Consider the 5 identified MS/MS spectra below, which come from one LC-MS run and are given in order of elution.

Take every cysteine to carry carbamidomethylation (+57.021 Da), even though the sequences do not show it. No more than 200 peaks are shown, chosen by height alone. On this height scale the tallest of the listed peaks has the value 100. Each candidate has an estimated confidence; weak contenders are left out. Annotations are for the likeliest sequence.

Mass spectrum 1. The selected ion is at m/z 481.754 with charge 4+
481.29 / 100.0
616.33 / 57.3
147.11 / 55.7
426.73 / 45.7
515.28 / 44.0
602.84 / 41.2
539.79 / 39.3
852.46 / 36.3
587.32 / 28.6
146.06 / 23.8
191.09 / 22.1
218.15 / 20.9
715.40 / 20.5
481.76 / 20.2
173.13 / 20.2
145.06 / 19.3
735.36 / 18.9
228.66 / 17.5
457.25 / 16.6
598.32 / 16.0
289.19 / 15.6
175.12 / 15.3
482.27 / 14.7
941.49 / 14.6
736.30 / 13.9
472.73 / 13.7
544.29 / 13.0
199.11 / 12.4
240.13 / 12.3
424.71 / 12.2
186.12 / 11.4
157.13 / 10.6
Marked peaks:
  147.11 y1
  218.15 y2
  289.19 y3
  515.28 y5
  616.33 y6
  715.40 y7
  852.46 y8
  426.73 y8²⁺
  602.84 y12²⁺
  598.32 y19³⁺
  191.09 a2
  145.06 int SG
  186.12 int GK
  199.11 int TP
  240.13 int PAA
ID: MSGASGKTPAAIHVTPEAAK
Reliability: 90%
Mods: none | Cleavages seen: 9 of 19 | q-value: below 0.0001

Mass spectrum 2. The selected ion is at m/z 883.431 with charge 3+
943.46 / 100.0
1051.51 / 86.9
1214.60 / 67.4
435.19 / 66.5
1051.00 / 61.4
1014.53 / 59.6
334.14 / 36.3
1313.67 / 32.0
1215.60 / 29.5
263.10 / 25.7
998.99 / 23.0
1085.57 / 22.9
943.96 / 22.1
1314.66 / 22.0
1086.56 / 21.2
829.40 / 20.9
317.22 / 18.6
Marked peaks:
  317.22 y3
  829.40 y7
  1014.53 y9
  1085.57 y10
  1214.60 y11
  1313.67 y12
  943.46 y18²⁺
  1051.00 y20²⁺
  435.19 b4
  998.99 y19-NH3²⁺
  263.10 int FD
  334.14 int AFD
  943.96 y18²⁺ isotope
  1215.60 y11 isotope
ID: TAFDLSQGGESELVEAGKGEYYAVK
Reliability: 90%
Mods: none | Cleavages seen: 9 of 24 | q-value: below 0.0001

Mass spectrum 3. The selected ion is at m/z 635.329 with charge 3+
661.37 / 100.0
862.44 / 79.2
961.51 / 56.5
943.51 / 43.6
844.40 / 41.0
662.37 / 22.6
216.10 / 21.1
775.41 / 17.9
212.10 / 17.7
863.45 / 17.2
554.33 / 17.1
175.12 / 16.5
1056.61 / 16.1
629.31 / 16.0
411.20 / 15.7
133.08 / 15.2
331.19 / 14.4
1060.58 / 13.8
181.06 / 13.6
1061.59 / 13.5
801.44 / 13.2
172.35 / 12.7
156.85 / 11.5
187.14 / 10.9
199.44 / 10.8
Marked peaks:
  175.12 y1
  661.37 y5
  331.19 y5²⁺
  775.41 y6
  862.44 y7
  961.51 y8
  1060.58 y9
  216.10 b2
  844.40 b8
  212.10 int NP
  411.20 int PNAQ
  629.31 int PNAQFA
  662.37 y5 isotope
  863.45 y7 isotope
  1061.59 y9 isotope
ID: TNPNAQFAVVSNPEFLR
Reliability: 90%
Mods: none | Cleavages seen: 7 of 16 | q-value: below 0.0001

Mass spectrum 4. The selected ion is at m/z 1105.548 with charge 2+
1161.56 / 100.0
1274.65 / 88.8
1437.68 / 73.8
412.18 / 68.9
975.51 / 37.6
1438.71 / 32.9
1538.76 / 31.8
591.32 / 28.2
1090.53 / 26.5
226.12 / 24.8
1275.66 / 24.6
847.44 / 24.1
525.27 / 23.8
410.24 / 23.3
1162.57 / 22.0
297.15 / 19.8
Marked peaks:
  591.32 y5
  847.44 y8
  975.51 y9
  1090.53 y10
  1161.56 y11
  1274.65 y12
  1538.76 y14
  410.24 b4
  525.27 b5
  226.12 int PQ
  297.15 int PQA
  412.18 int PQAD
  1162.57 y11 isotope
  1275.66 y12 isotope
ID: LPQADFTYLADQANAPYGVR
Reliability: 90%
Mods: none | Cleavages seen: 9 of 19 | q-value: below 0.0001

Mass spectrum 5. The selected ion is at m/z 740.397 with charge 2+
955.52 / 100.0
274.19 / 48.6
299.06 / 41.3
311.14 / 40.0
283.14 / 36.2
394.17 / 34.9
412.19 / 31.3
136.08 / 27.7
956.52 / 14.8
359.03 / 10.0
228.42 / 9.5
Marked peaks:
  274.19 y2
  955.52 y9
  311.14 b2
  412.19 b3
  394.17 b3-H2O
  283.14 a2
  136.08 Imm-Y
  956.52 y9 isotope
ID: YFTLPGADLLDVR
Reliability: 90%
Mods: none | Cleavages seen: 4 of 12 | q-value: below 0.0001

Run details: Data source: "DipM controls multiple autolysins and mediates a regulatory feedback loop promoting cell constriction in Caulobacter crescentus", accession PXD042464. Species sampled: Caulobacter vibrioides. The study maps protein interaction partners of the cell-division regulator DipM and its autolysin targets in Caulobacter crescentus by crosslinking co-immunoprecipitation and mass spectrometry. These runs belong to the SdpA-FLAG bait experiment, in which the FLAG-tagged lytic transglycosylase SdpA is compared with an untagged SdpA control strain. Sample details: strain: NA1000 derivative; material: cells; extract: anti-FLAG co-immunoprecipitation after formaldehyde crosslinking. The digesting enzyme was trypsin. Acquisition: HCD on Q Exactive Plus.